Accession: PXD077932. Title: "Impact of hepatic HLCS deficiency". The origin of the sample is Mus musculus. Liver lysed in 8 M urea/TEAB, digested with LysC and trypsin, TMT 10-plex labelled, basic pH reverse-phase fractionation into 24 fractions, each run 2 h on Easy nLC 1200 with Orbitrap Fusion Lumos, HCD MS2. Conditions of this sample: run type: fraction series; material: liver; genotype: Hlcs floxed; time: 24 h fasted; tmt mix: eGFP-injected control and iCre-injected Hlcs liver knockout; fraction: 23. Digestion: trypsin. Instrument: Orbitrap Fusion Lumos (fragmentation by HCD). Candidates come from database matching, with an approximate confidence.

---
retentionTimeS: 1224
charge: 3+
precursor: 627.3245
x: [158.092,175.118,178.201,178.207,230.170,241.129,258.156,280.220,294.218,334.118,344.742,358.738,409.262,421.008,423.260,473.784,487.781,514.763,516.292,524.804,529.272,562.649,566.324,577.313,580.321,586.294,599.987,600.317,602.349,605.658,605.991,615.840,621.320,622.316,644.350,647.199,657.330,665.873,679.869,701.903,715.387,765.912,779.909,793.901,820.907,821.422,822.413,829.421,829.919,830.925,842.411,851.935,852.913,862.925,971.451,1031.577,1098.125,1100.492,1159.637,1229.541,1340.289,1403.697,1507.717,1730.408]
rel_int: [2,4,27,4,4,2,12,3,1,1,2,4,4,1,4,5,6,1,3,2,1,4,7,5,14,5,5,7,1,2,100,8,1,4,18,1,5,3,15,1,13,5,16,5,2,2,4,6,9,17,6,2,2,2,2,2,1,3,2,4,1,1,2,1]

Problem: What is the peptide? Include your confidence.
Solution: (+229.16)-K(+229.16)EEEGQAGAAEM(+15.99)R 99%

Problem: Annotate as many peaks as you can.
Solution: 158.092 is y1-NH3, 175.118 is y1, 230.170 is cleaved tag, 258.156 is y2-CH4SO, 294.218 is b1^2, 358.738 is b2^2, 423.260 is b3^2, 487.781 is b4^2, 516.292 is b5^2, 529.272 is y5-CH4SO, 580.321 is b6^2, 586.294 is y6-CH4SO, 605.991 is parent-CH4SO^3, 615.840 is b7^2, 621.320 is parent-H2O^3, 644.350 is b8^2, 657.330 is y7-CH4SO, 679.869 is b9^2, 715.387 is b10^2, 779.909 is b11^2, 842.411 is y9-CH4SO, 971.451 is y10-CH4SO, 1031.577 is b5, 1100.492 is y11-CH4SO, 1159.637 is b6, 1229.541 is y12-CH4SO

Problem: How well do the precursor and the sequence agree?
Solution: Calculated m/z: 627.3243; error: +0.3 ppm.

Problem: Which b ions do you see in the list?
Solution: b1, b2, b3, b4, b5, b6, b7, b8, b9, b10 and b11.

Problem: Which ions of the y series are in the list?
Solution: y1.